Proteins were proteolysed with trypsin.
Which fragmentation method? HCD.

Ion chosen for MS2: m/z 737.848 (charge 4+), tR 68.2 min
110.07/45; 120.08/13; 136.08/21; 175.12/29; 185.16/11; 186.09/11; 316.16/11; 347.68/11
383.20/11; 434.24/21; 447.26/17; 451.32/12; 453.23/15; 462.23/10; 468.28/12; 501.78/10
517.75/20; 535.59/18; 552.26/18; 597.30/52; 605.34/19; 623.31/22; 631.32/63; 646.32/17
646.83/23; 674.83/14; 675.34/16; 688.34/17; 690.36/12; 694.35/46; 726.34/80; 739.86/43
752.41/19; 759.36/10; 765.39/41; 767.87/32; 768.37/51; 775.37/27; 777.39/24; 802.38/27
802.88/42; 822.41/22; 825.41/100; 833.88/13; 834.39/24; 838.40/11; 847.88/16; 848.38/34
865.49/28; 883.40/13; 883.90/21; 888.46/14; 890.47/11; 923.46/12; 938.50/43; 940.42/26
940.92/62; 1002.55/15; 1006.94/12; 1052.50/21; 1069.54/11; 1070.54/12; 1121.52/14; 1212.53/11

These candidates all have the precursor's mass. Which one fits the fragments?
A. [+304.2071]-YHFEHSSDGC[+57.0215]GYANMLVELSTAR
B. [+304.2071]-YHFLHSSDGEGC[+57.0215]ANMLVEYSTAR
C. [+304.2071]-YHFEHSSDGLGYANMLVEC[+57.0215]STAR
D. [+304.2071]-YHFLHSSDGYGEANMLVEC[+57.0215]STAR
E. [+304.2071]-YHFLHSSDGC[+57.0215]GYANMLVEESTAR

B, that is, [+304.2071]-YHFLHSSDGEGC[+57.0215]ANMLVEYSTAR. Matching the b and y ions to the spectrum gives 5 for A, 19 for B, 6 for C, 10 for D and 10 for E.

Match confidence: very strong
Peaks accounted for:
- immonium H, 110.07
- immonium F, 120.08
- immonium Y, 136.08
- y1, 175.12
- internal-AN, 186.09
- y4, 434.24
- b1, 468.28
- b5^2, 501.78
- y5, 597.30
- b2, 605.34
- b8^2, 646.32
- b8^2 M+1, 646.83
- b9^2, 674.83
- b9^2 M+1, 675.34
- y6, 726.34
- b3, 752.41
- b11^2, 767.87
- b11^2 M+1, 768.37
- y7, 825.41
- b12^2, 847.88
- b4, 865.49
- b13^2, 883.40
- b13^2 M+1, 883.90
- y8, 938.50
- b14^2, 940.42
- b5, 1002.55
- y9-NH3, 1052.50
- y9, 1069.54
- y9 M+1, 1070.54